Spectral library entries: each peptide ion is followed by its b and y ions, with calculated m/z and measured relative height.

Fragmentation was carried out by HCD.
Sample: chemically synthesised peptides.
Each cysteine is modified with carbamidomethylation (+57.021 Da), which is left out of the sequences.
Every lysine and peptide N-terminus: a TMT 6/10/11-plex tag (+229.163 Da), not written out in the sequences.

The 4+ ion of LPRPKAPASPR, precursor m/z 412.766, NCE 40
mass=175.119, height=44 = y1
mass=264.150, height=7 = y5^2
mass=272.172, height=19 = y2
mass=298.708, height=16 = b3^2
mass=343.254, height=100 = b1
mass=347.234, height=1 = b4^2
mass=350.911, height=5 = b5^3
mass=359.204, height=14 = y3
mass=374.590, height=13 = b6^3
mass=406.941, height=3 = b7^3
mass=430.241, height=25 = y4
mass=430.620, height=9 = b8^3
mass=435.937, height=14 = y10^3
mass=440.307, height=3 = b2
mass=459.631, height=7 = b9^3
mass=478.298, height=9 = y7^2
mass=525.863, height=1 = b5^2
mass=526.824, height=44 = y8^2
mass=527.294, height=66 = y5
mass=561.382, height=1 = b6^2
mass=598.331, height=22 = y6
mass=604.875, height=1 = y9^2
mass=653.401, height=7 = y10^2
mass=693.461, height=9 = b4
mass=737.469, height=1 = b10^2
mass=1052.641, height=2 = y8

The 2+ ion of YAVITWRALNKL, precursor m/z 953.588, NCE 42
mass=393.234, height=70 = b1
mass=464.271, height=100 = b2
mass=472.316, height=7 = y6^2
mass=489.360, height=16 = y2
mass=563.339, height=92 = b3
mass=603.403, height=27 = y3
mass=676.423, height=49 = b4
mass=716.487, height=11 = y4
mass=777.471, height=28 = b5
mass=787.524, height=29 = y5
mass=1129.704, height=6 = y7
mass=1230.752, height=20 = y8
mass=1343.836, height=10 = y9
mass=1513.942, height=16 = y11

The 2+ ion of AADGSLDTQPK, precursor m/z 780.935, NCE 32
mass=301.207, height=17 = b1
mass=372.244, height=8 = b2
mass=473.328, height=100 = y2
mass=487.271, height=75 = b3
mass=631.325, height=8 = b5
mass=702.435, height=50 = y4
mass=817.462, height=8 = y5
mass=859.436, height=50 = b7
mass=960.484, height=8 = b8
mass=1074.599, height=42 = y8
mass=1088.542, height=33 = b9

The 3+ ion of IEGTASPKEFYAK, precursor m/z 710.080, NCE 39
mass=343.254, height=93 = b1
mass=376.276, height=86 = y1
mass=447.313, height=64 = y2
mass=472.297, height=71 = b2
mass=529.318, height=21 = b3
mass=610.376, height=64 = y3
mass=621.877, height=36 = b8^2
mass=622.376, height=21 = y6^2
mass=630.366, height=36 = b4
mass=670.903, height=100 = y7^2
mass=686.398, height=64 = b9^2
mass=701.403, height=50 = b5
mass=714.419, height=36 = y8^2
mass=749.937, height=21 = y9^2
mass=757.445, height=57 = y4
mass=759.932, height=29 = b10^2
mass=788.435, height=71 = b6
mass=828.972, height=43 = y11^2
mass=841.464, height=21 = b11^2
mass=885.488, height=7 = b7
mass=886.487, height=43 = y5
mass=893.493, height=57 = y12^2
mass=1340.798, height=7 = y7

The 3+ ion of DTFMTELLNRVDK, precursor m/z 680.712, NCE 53
mass=345.197, height=100 = b1
mass=373.740, height=2 = y4^2
mass=376.276, height=87 = y1
mass=430.761, height=3 = y5^2
mass=446.245, height=72 = b2
mass=491.303, height=26 = y2
mass=590.371, height=17 = y3
mass=593.313, height=79 = b3
mass=724.354, height=41 = b4
mass=825.401, height=18 = b5
mass=954.444, height=19 = b6
mass=1067.528, height=3 = b7

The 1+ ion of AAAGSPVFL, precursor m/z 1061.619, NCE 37
mass=279.170, height=18 = y2
mass=301.207, height=72 = b1
mass=372.244, height=95 = b2
mass=443.282, height=70 = b3
mass=475.292, height=6 = y4
mass=500.303, height=100 = b4
mass=587.335, height=99 = b5
mass=684.388, height=5 = b6
mass=783.456, height=23 = b7
mass=930.525, height=6 = b8

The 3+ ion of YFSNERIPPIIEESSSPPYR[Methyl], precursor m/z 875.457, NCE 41
mass=189.135, height=100 = y1
mass=393.234, height=54 = b1
mass=449.251, height=10 = y3
mass=513.764, height=74 = b6^2
mass=540.302, height=44 = b2
mass=546.303, height=39 = y4
mass=570.306, height=13 = b7^2
mass=618.832, height=10 = b8^2
mass=627.334, height=18 = b3
mass=633.336, height=14 = y5
mass=720.367, height=10 = y6
mass=723.901, height=28 = b10^2
mass=741.377, height=35 = b4
mass=743.383, height=16 = y13^2
mass=780.443, height=15 = b11^2
mass=807.400, height=24 = y7
mass=844.964, height=11 = b12^2
mass=870.419, height=35 = b5
mass=909.485, height=10 = b13^2
mass=936.442, height=19 = y8
mass=1065.485, height=12 = y9
mass=1178.569, height=14 = y10
mass=1388.706, height=10 = y12
mass=1485.758, height=23 = y13

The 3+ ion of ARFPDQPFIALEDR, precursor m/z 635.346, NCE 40
mass=175.119, height=57 = y1
mass=229.158, height=19 = b2^2
mass=290.146, height=32 = y2
mass=301.207, height=4 = b1
mass=302.692, height=3 = b3^2
mass=351.218, height=4 = b4^2
mass=408.732, height=100 = b5^2
mass=419.188, height=5 = y3
mass=457.308, height=3 = b2
mass=472.761, height=22 = b6^2
mass=521.288, height=18 = b7^2
mass=532.273, height=7 = y4
mass=594.822, height=29 = b8^2
mass=603.310, height=24 = y5
mass=651.364, height=14 = b9^2
mass=686.882, height=11 = b10^2
mass=701.430, height=1 = b4
mass=716.394, height=19 = y6
mass=816.457, height=20 = b5
mass=863.462, height=15 = y7
mass=865.459, height=4 = b13^2
mass=944.515, height=9 = b6
mass=960.515, height=24 = y8
mass=1088.573, height=14 = y9
mass=1188.636, height=4 = b8
mass=1203.600, height=1 = y10
mass=1300.653, height=4 = y11
mass=1447.722, height=1 = y12

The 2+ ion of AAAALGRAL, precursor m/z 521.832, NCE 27
mass=203.139, height=18 = y2
mass=301.207, height=32 = b1
mass=372.244, height=17 = b2
mass=420.766, height=100 = b7^2
mass=443.282, height=18 = b3
mass=456.285, height=36 = b8^2
mass=514.319, height=62 = b4
mass=600.383, height=22 = y6
mass=627.403, height=21 = b5
mass=671.420, height=16 = y7
mass=684.424, height=8 = b6
mass=742.457, height=25 = y8

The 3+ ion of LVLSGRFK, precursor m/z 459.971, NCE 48
mass=340.226, height=1 = y3^2
mass=343.254, height=100 = b1
mass=368.737, height=2 = y4^2
mass=376.276, height=41 = y1
mass=412.253, height=2 = y5^2
mass=428.284, height=3 = b6^2
mass=442.323, height=70 = b2
mass=468.795, height=2 = y6^2
mass=518.329, height=3 = y7^2
mass=523.344, height=26 = y2
mass=555.407, height=15 = b3
mass=642.439, height=5 = b4
mass=699.460, height=3 = b5
mass=823.499, height=2 = y5
mass=936.583, height=2 = y6
mass=1035.651, height=2 = y7

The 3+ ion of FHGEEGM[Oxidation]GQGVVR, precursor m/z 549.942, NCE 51
mass=175.119, height=48 = y1
mass=257.652, height=88 = b2^2
mass=274.187, height=13 = y2
mass=286.163, height=28 = b3^2
mass=350.684, height=15 = b4^2
mass=373.256, height=5 = y3
mass=377.239, height=100 = b1
mass=415.206, height=3 = b5^2
mass=430.277, height=24 = y4
mass=443.716, height=5 = b6^2
mass=514.298, height=25 = b2
mass=558.336, height=5 = y5
mass=571.319, height=18 = b3
mass=615.357, height=23 = y6
mass=700.362, height=9 = b4
mass=829.404, height=3 = b5
mass=886.426, height=2 = b6

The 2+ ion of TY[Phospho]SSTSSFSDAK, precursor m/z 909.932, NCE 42
mass=331.218, height=33 = b1
mass=376.276, height=40 = y1
mass=447.313, height=100 = y2
mass=562.340, height=11 = y3
mass=574.248, height=12 = b2
mass=649.372, height=15 = y4
mass=661.280, height=9 = b3
mass=748.312, height=6 = b4
mass=796.440, height=8 = y5
mass=849.359, height=2 = b5
mass=883.472, height=8 = y6
mass=970.504, height=8 = y7
mass=1071.552, height=3 = y8
mass=1158.584, height=3 = y9
mass=1245.616, height=3 = y10
mass=1372.551, height=7 = b10

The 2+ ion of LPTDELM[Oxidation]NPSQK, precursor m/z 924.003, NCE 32
mass=343.254, height=100 = b1
mass=376.276, height=23 = y1
mass=440.307, height=2 = b2
mass=504.334, height=11 = y2
mass=541.355, height=3 = b3
mass=591.366, height=4 = y3
mass=656.382, height=36 = b4
mass=688.419, height=57 = y4
mass=752.879, height=9 = y11^2
mass=785.424, height=15 = b5
mass=802.462, height=20 = y5
mass=898.508, height=10 = b6
mass=949.497, height=5 = y6
mass=1045.544, height=4 = b7
mass=1062.582, height=3 = y7
mass=1159.587, height=6 = b8
mass=1191.624, height=7 = y8
mass=1306.651, height=1 = y9
mass=1343.671, height=2 = b10
mass=1407.699, height=2 = y10
mass=1471.730, height=1 = b11
mass=1504.751, height=14 = y11

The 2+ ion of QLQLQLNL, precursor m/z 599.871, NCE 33
mass=132.102, height=2 = y1
mass=246.145, height=13 = y2
mass=358.229, height=6 = b1
mass=359.229, height=3 = y3
mass=471.313, height=14 = b2
mass=599.371, height=100 = b3
mass=600.372, height=42 = y5
mass=712.456, height=29 = b4
mass=840.514, height=47 = b5
mass=841.514, height=16 = y7
mass=953.598, height=12 = b6
mass=1067.641, height=2 = b7